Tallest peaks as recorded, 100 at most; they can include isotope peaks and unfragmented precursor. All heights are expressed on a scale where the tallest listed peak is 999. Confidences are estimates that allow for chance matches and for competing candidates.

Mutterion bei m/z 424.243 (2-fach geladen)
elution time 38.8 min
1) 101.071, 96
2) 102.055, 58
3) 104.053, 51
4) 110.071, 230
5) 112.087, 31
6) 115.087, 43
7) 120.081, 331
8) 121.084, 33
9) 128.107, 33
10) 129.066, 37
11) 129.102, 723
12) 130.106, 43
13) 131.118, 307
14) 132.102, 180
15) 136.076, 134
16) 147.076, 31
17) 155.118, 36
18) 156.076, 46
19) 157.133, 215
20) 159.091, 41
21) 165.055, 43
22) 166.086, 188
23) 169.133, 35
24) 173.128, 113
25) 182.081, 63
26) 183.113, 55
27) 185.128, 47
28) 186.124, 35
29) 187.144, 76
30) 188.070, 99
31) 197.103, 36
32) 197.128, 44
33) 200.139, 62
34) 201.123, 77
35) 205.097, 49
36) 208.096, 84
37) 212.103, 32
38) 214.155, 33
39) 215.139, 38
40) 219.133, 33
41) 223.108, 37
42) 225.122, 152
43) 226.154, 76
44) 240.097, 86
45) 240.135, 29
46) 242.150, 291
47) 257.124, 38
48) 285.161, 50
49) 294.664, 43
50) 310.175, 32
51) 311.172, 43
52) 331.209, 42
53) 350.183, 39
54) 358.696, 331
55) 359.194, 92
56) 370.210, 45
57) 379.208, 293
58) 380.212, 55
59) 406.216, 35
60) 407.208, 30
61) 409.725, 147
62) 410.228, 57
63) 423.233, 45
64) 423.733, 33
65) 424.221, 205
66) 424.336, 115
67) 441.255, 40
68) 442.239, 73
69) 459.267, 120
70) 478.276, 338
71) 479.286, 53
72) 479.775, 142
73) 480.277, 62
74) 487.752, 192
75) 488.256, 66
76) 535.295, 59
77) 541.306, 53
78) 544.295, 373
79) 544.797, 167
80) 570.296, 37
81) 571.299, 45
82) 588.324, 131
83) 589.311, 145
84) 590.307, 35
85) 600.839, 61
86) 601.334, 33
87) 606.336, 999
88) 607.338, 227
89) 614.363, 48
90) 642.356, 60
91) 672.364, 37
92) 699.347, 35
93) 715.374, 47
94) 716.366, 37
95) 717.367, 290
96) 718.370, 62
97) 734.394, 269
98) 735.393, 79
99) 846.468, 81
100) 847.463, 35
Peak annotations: Imm-Q (101.07); Imm-R-NH3 (112.09); Imm-F (120.08); Imm-F isotope (121.08); y1 (166.09); a2 (214.16); b2-NH3 (225.12); b2 (242.15); b3 (370.21); y3 (379.21); y3 isotope (380.21); int QVGR (441.26); y4 (478.28); y5-NH3 (589.31); y5 (606.34); y5 isotope (607.34); y6-NH3 (717.37); y6-NH3 isotope (718.37); y6 (734.39); y6 isotope (735.39)
Hits:
1. IQQVGRF - 99%
Chemical formula: C38H62N12O10
Calculated mass: 846.4712 Da
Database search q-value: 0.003
Protein's organism: Homo sapiens

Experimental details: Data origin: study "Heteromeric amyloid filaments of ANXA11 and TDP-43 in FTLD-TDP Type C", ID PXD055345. Organism(s): Homo sapiens. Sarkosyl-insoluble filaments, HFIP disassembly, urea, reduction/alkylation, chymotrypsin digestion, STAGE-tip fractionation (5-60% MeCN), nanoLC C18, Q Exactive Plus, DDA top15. For digestion, chymotrypsin was used. Spectra from Q Exactive Plus, fragmentation method HCD.